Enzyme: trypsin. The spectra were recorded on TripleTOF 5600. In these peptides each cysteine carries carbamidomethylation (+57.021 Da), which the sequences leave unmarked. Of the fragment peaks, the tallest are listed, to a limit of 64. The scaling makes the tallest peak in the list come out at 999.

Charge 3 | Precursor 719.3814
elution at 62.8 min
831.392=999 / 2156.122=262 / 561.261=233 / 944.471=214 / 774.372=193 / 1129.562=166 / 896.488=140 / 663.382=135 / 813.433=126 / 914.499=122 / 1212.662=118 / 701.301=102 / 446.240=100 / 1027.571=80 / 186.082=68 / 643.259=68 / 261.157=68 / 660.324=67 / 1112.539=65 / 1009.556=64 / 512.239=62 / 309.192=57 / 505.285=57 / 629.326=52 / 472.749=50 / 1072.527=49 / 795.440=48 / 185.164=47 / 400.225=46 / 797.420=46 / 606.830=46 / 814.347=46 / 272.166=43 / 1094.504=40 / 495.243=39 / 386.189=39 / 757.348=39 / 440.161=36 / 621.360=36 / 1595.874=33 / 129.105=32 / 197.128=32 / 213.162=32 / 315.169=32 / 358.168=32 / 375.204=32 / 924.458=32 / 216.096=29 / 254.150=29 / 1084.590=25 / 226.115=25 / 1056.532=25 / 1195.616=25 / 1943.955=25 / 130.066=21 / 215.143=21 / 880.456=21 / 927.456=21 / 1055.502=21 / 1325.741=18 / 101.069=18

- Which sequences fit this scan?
  LVSQNSLATIGQIGNVDANNK
P(correct): 99%

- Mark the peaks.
  y8 (831.392), parent (2156.122), y5 (561.261), y9 (944.471), y7 (774.372), y11 (1129.562), b9-H2O (896.488), b8 (813.433), b9 (914.499), b12 (1212.662), y4 (446.240), b10 (1027.571), y2 (261.157), y6 (660.324), y11-NH3 (1112.539), b10-H2O (1009.556), b6 (629.326), y9++ (472.749), y10 (1072.527), b8-H2O (795.440), a2 (185.164), y7-NH3 (757.348), b16 (1595.874), b2 (213.162), y3-NH3 (358.168), y3 (375.204), int(SQ) (216.096), b11 (1084.590), b12-NH3 (1195.616), y19 (1943.955), y9-NH3 (927.456), y10-NH3 (1055.502), b13 (1325.741)

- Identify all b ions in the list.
  b2, b6, b8, b9, b10, b11, b12, b13 and b16.

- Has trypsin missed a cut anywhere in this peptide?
  It has none.

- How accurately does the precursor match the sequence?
  Using the theoretical m/z of 719.3817, one obtains an error of -0.4 ppm.

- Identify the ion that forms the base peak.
  At m/z 831.392: y8, corresponding to the last 8 residues (GNVDANNK), charge 1+.